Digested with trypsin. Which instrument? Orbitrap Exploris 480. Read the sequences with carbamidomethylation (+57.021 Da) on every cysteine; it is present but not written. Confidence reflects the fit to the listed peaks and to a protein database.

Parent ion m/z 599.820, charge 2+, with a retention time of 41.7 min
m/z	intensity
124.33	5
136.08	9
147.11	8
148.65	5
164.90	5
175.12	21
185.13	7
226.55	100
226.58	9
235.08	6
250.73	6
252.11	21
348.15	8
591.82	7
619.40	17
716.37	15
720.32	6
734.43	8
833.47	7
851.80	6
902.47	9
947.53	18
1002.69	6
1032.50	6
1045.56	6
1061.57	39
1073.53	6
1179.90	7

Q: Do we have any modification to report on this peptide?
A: No modification to report.

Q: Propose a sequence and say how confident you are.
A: HNNVDFAIIR - 99%

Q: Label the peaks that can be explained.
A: 175.12 y_1; 235.08 b_2-NH3; 252.11 b_2; 348.15 b_3-H2O; 619.40 y_5; 734.43 y_6; 947.53 y_8; 1061.57 y_9

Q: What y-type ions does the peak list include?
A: y1, y5, y6, y8 and y9.

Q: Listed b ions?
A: b2.

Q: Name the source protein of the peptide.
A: Isocitrate dehydrogenase [NAD] subunit 1, mitochondrial (DAEQUDRAFT_742547, A0A165U3N4, Daedalea quercina), residues 145 to 154 (other genes whose proteins hold it: 1).

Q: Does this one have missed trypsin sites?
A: No site was missed.